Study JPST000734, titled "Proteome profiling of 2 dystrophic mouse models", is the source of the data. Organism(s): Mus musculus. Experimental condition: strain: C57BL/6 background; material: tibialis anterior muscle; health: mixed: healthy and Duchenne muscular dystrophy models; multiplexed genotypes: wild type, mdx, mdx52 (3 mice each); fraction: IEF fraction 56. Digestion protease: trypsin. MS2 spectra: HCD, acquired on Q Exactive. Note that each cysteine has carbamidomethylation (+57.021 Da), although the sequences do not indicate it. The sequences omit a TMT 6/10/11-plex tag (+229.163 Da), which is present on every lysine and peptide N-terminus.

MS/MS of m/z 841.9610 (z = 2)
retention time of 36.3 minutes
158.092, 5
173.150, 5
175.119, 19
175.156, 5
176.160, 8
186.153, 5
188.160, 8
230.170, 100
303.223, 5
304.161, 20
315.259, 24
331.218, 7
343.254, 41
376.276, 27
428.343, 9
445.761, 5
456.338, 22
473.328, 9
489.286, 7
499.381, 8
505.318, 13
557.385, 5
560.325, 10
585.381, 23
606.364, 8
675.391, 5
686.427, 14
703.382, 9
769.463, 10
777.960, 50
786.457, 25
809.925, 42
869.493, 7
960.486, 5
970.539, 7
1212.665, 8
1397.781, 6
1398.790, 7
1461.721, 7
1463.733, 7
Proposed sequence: IIETM[Oxidation]PM[Oxidation]TEK (very high, 99%)
Modifications: oxidation on M5 and oxidation on M7; Calculated monoisotopic mass: 1681.9036 Da; Precursor error: +2.3 ppm; Intensity explained: 53%; Taxon: Mus musculus; Order taken from the database: M5-M7
Peak assignments:
* 376.28 = y1
* 505.32 = y2
* 606.36 = y3
* 343.25 = b1
* 456.34 = b2
* 585.38 = b3
* 686.43 = b4
* 786.46 = y5-64
* 769.46 = b5-64
* 315.26 = a1
* 428.34 = a2
* 557.39 = a3
* 230.17 = intact tag